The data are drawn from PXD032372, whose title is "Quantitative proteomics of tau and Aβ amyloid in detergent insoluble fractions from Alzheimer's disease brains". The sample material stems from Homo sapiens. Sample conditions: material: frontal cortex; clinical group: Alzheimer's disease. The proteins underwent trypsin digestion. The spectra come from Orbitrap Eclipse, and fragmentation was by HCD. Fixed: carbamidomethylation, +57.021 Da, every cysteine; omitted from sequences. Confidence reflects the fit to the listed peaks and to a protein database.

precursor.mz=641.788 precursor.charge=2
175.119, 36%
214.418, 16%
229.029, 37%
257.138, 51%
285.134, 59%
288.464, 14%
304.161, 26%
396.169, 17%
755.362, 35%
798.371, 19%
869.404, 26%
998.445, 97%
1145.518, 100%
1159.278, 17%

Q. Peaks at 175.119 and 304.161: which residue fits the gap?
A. The spacing comes out at 129.042. That corresponds to glutamate (E), residue mass 129.043.

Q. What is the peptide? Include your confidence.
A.
1) HFEATTYEER - almost certain

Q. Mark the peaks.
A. y9 (1145.52) | y8 (998.45) | b2 (285.13) | a2 (257.14) | y1 (175.12) | y7 (869.40) | y2 (304.16) | y6 (798.37) | b3-H2O (396.17)

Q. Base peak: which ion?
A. mz=1145.518; ion=y9; description=the last 9 residues (FEATTYEER), charge 1+

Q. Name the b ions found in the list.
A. b2.

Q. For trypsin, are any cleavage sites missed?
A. It has none.

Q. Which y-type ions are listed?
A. y1, y2, y6, y7, y8 and y9.